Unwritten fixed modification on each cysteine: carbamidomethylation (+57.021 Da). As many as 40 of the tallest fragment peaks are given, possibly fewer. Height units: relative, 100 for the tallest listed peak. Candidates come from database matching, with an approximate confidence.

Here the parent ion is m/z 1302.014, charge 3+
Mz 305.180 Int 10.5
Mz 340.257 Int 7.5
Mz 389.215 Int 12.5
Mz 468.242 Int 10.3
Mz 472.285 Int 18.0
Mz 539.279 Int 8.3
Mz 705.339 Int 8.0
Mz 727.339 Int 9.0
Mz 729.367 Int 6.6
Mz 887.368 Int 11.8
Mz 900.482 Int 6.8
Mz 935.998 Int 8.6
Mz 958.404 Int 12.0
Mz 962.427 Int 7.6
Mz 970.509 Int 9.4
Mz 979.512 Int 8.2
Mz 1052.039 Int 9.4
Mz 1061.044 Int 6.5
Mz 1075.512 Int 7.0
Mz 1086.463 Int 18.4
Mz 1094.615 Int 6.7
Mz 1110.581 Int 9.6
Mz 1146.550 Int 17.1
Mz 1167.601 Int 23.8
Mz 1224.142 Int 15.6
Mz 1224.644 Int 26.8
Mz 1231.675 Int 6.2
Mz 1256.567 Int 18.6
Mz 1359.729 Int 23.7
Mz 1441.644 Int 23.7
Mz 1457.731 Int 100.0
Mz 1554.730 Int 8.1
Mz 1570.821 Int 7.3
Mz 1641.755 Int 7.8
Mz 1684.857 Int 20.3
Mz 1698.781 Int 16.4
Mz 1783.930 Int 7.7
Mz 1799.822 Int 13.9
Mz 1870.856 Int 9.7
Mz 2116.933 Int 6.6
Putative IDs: {"LLIVTDPRADHQPLTEASYVNIPTIALCNTDSPLR": 0.90}
Calculated monoisotopic mass: 3903.0200 Da
Matched intensity: 65%
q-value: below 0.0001
Source protein: Small ribosomal subunit protein uS2 (rpsa, Q4QY71)
Residues: 121-155
Neutral mass: 3903.020 Da
Interpreted peaks: 340.257 b3, 472.285 y4, 705.339 internal-PRADHQ, 729.367 y13²⁺, 900.482 b16²⁺, 935.998 b17²⁺, 962.427 y8, 970.509 b18-H2O²⁺, 979.512 b18²⁺, 1052.039 b19-H2O²⁺, 1061.044 b19²⁺, 1075.512 y9, 1094.615 b10, 1110.581 b20²⁺, 1146.550 y10, 1167.601 b21²⁺, 1224.142 b22²⁺, 1224.644 b22²⁺ 13C, 1231.675 b11, 1359.729 b12, 1457.731 y13, 1570.821 y14, 1684.857 y15, 1783.930 y16

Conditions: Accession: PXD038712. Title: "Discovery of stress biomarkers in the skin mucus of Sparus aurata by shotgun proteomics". Biological source: Sparus aurata. Recorded for this sample: material: skin mucus; treatment: hypoxia. Digestion protease: trypsin. The mass spectrometer was Q Exactive.